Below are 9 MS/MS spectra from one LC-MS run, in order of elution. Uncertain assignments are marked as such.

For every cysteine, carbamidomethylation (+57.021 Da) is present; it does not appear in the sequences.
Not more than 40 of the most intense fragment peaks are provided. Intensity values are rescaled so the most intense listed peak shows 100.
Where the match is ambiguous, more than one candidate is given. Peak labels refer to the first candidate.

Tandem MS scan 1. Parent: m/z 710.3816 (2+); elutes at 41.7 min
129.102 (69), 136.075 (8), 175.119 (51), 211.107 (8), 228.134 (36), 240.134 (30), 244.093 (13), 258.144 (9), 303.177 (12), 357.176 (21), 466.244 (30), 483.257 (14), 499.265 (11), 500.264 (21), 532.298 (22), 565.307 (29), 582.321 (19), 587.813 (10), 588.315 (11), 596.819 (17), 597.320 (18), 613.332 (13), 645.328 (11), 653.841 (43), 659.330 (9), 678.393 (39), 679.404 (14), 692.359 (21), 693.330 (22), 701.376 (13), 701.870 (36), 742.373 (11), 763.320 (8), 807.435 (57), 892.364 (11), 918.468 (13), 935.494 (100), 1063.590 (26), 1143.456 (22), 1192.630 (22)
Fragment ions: y7 935.49; y6 807.44; y1 175.12; y10²⁺ 653.84; y5 678.39; b2 228.13; precursor-NH3²⁺ 701.87; int EK-H2O 240.13; y3 466.24; y4 565.31; y8 1063.59; y9 1192.63; y8²⁺ 532.30; b3 357.18; y9²⁺ 13C 597.32; y9²⁺ 596.82; b5 613.33; precursor-H2O²⁺ 701.38; int NE 244.09; y7-NH3 918.47; y2 303.18; y10-NH3²⁺ 645.33; y9-H2O²⁺ 13C 588.32; b6 742.37; y9-H2O²⁺ 587.81; int EK 258.14; Imm-Y 136.08; b2-NH3 211.11
Match: INEKQELVYQR
Estimated probability: 0.99
PTMs: none
Explained intensity: 75%
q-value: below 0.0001

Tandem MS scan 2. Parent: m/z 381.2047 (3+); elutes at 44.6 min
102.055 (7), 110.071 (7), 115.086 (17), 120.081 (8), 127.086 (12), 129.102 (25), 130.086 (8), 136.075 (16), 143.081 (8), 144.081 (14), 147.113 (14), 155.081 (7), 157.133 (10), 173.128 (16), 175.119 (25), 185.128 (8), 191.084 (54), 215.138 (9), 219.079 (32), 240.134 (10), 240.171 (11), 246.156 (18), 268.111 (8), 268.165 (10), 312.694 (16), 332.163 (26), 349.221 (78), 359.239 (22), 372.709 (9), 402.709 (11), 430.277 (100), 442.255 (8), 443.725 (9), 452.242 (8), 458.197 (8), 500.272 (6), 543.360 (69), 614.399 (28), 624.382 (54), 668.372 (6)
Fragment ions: y1-H2O 129.10; a2 115.09; y1 147.11; y8²⁺ 443.73; b2 143.08; y1-NH3 130.09; Imm-E 102.06; Imm-H 110.07; y6 668.37; y9²⁺ 500.27
Match: AALAM[+15.9949]HAELAK
Estimated probability: 0.90
PTMs: oxidation on M5
Explained intensity: 13%
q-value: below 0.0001
Probably co-isolated: M[+15.9949]AIAIAR (2+), giving y1 175.12; b2 219.08; y2 246.16; b3 332.16; y3 359.24; y4 430.28; y5 543.36; y6 614.40

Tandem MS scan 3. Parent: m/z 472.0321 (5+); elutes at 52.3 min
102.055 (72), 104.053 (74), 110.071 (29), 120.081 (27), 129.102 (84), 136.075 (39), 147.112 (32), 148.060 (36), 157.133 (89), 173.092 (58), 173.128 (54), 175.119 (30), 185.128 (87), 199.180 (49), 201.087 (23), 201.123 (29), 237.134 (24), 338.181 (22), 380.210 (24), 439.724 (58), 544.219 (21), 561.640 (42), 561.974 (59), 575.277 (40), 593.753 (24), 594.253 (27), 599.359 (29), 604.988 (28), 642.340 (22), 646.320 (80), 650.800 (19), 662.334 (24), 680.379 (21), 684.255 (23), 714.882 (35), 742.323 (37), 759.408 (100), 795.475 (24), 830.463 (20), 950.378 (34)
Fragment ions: y1-H2O 129.10; Imm-M 104.05; Imm-E 102.06; y12²⁺ 714.88; y1 147.11; Imm-H 110.07; y5 662.33
Match: MDTHDTNLPEKAVELEEEKK
Estimated probability: 0.60

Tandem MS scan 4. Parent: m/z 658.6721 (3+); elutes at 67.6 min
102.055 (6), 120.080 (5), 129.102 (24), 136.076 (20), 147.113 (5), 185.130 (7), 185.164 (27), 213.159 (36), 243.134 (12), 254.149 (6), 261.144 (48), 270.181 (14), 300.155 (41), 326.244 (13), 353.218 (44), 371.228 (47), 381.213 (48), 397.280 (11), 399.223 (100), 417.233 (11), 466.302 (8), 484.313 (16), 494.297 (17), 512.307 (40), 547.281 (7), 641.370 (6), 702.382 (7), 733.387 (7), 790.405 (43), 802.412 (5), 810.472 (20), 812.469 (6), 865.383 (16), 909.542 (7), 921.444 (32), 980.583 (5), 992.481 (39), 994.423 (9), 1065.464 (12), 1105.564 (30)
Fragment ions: y1-H2O 129.10; b8 810.47; y7 865.38; y9 1065.46; y8 994.42; b9 909.54; Imm-E 102.06; Imm-F 120.08; b10 980.58; y1 147.11
Match: KLVSVGPEVAEGFDDFHK
Estimated probability: 0.90
PTMs: none
Explained intensity: 13%
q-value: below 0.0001
Probably co-isolated: VIIAMGSVTEAAR (2+), giving b2 213.16; b3 326.24; b4 397.28; y5 547.28; y7 733.39; y8 790.41; y9 921.44; y10 992.48; y11 1105.56

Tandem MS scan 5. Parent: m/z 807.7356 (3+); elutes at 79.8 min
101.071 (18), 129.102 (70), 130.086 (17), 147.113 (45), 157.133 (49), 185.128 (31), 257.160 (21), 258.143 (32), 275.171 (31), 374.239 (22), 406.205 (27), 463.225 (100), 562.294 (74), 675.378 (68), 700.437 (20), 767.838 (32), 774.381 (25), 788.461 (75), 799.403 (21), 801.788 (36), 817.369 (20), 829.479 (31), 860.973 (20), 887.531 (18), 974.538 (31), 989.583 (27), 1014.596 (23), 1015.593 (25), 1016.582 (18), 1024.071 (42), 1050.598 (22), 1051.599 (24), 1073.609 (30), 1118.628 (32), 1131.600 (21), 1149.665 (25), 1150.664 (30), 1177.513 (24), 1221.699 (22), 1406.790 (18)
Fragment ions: y5 463.23; y8 788.46; y6 562.29; y7 675.38; int GLS 258.14; b15²⁺ 767.84; y4 406.21; b8 774.38; b12 1177.51; y11 1131.60; b16²⁺ 817.37; y9 887.53
Match: KAMSDAGLSNSDIDEVILVGGSSR
Estimated probability: 0.90
PTMs: none
Explained intensity: 39%
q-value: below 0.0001
Probably co-isolated: AIEEPLRQIVANAGKEGAVVVQK (3+), giving y1 147.11; b2 185.13; y2 275.17; y3 374.24; y7 700.44; y8 829.48; y10 1014.60; b9 1050.60; b10 1149.67

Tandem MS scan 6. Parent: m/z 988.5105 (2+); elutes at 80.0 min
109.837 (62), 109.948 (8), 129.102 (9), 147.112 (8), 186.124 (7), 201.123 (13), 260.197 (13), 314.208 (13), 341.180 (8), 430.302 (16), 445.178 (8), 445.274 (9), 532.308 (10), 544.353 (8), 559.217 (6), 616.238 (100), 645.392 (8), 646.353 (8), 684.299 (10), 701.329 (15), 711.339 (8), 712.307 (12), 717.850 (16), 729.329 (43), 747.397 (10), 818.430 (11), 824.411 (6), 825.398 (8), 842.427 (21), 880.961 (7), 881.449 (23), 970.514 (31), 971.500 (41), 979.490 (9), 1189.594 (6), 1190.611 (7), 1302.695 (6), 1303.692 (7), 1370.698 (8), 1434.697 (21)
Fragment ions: y13 1434.70; y13²⁺ 717.85; y2 260.20; b3 314.21; b2 201.12; precursor-H2O²⁺ 979.49; y1-H2O 129.10; y1 147.11; y13-CH4SO 1370.70
Match: TVIVEPYENM[+15.9949]PAAEVGLK
Estimated probability: 0.90
PTMs: oxidation on M10
Explained intensity: 17%
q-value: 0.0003

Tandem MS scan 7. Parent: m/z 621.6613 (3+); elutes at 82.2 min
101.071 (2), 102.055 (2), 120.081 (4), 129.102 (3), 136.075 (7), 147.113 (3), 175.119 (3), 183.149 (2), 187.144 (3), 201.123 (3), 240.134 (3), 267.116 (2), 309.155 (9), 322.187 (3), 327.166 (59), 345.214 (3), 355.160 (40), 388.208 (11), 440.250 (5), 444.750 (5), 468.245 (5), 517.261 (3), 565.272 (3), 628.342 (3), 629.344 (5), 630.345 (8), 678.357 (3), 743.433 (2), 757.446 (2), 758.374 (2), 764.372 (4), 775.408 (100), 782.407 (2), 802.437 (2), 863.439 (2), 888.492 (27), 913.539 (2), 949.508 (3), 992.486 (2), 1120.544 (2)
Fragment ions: y6 630.35; Imm-Y 136.08; Imm-F 120.08; b6 764.37; y3 345.21; y1-H2O 129.10; y5 517.26; y1 147.11; y7 743.43; Imm-Q 101.07; Imm-E 102.06; b7 863.44; b8 992.49; b9 1120.54
Match: YFRPAEVEQLLGDPTK
Estimated probability: 0.90
PTMs: none
Explained intensity: 14%
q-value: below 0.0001

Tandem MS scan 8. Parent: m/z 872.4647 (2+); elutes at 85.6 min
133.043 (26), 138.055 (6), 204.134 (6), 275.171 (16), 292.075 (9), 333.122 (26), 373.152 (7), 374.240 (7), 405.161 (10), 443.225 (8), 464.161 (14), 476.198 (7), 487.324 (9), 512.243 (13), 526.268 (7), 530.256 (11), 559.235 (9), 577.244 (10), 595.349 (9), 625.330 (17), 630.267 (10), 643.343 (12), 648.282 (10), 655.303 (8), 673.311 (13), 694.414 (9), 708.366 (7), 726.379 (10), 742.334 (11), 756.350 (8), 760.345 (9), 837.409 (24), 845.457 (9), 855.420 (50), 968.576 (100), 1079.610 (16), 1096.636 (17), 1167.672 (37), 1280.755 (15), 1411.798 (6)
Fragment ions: y10 968.58; y12 1167.67; Imm-C(cam) 133.04; b3 333.12; y11 1096.64; y11-NH3 1079.61; y3 275.17; y13 1280.76; b4 464.16; b6 648.28; b5 577.24; b6-H2O 630.27; int CML 405.16; int CM 292.08; y5 487.32; b5-H2O 559.24; int ACML 476.20; y4 374.24; y2 204.13; y14 1411.80
Match: TACMLAQPGDVILVAGK
Estimated probability: 0.90
PTMs: only the fixed ones
Explained intensity: 59%
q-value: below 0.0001

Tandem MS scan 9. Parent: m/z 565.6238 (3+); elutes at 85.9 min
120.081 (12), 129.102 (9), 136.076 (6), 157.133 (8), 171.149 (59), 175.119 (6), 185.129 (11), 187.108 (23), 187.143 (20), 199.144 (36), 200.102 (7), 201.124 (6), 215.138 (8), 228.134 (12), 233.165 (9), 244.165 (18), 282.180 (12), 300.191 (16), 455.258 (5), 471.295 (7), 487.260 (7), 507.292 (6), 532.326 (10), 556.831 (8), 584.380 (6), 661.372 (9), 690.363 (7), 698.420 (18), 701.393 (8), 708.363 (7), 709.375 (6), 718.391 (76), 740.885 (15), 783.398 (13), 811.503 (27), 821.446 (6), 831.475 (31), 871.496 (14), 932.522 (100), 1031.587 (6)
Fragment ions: y7-NH3 932.52; a2 187.11; y12²⁺ 740.89; y5 708.36; y11²⁺ 690.36; Imm-Y 136.08; y1 175.12; y6 821.45
Match: DVTSEVDKIYEQIR
Estimated probability: 0.90
PTMs: none
Explained intensity: 25%
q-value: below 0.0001
Probably co-isolated: IAAQVENGVLNINLPK (3+), giving b2 185.13; y2 244.17; y4 471.30; y5 584.38; y6 698.42; b8 783.40; y7 811.50

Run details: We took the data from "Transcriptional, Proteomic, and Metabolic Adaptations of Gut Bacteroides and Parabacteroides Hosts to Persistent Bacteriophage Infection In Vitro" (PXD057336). The enzyme used for digestion was trypsin. The spectra come from Orbitrap Exploris 480, and fragmentation was by HCD.